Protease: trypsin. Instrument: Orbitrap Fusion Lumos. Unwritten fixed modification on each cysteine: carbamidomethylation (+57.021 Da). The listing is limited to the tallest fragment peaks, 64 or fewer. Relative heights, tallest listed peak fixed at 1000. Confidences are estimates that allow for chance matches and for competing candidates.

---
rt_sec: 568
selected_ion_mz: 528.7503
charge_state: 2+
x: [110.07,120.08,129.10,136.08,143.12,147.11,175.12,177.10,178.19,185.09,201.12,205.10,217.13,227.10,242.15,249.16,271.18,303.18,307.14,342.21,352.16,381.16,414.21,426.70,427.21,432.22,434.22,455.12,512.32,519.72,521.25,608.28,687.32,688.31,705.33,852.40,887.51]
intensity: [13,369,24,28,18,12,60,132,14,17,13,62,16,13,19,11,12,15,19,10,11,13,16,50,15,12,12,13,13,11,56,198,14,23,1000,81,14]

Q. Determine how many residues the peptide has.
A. A total of 9 residues.

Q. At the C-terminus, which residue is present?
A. Arginine, i.e. R.

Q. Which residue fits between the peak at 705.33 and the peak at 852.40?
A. The gap is 147.07, which matches phenylalanine (F), residue mass 147.07.

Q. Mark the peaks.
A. y1 175.12, y4 521.25, y5 608.28, y6 705.33, y7 852.40, y7++ 426.70, b2 205.10, b3 352.16, y6-H2O 687.32, a2 177.10, int(PS) 185.09, imm(F) 120.08

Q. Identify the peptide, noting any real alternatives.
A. GFFPSSCVR
ID confidence: 0.99
Alternative assignments: none in contention

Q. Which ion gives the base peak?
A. At m/z 705.33: y6, corresponding to the last 6 residues (PSSCVR), charge 1+.